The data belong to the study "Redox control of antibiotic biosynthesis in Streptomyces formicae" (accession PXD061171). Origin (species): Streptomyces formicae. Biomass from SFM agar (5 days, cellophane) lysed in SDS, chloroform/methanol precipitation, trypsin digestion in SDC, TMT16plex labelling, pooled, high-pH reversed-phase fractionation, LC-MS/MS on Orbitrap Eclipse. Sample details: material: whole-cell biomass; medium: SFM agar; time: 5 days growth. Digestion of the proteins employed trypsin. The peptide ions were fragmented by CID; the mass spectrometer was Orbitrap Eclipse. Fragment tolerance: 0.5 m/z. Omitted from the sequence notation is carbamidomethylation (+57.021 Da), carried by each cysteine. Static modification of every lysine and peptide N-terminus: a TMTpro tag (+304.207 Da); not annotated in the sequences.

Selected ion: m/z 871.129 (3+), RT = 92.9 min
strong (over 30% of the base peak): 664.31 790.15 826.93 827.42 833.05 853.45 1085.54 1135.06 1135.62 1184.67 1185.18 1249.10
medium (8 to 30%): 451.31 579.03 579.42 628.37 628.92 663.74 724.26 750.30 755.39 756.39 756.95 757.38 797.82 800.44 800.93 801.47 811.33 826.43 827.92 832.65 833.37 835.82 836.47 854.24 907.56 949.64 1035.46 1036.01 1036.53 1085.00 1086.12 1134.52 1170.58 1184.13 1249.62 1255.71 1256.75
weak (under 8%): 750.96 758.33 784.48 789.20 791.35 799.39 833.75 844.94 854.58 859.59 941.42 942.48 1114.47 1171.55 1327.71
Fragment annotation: 799.39 y7; 941.42 y9; 1255.71 b9; 750.30 b12^2+; 800.44 b13^2+; 835.82 b14^2+; 1036.01 b18^2+; 1085.54 b19^2+; 1135.06 b20^2+; 1184.13 b21^2+; 1249.10 b22^2+; 853.45 y8-17; 826.43 b5-17; 826.93 b14-18^2+
Leading candidate: NVPLDAELVAGDTAAAQEVVVEP
Estimated probability: 60%
Measured neutral mass: 2610.365 Da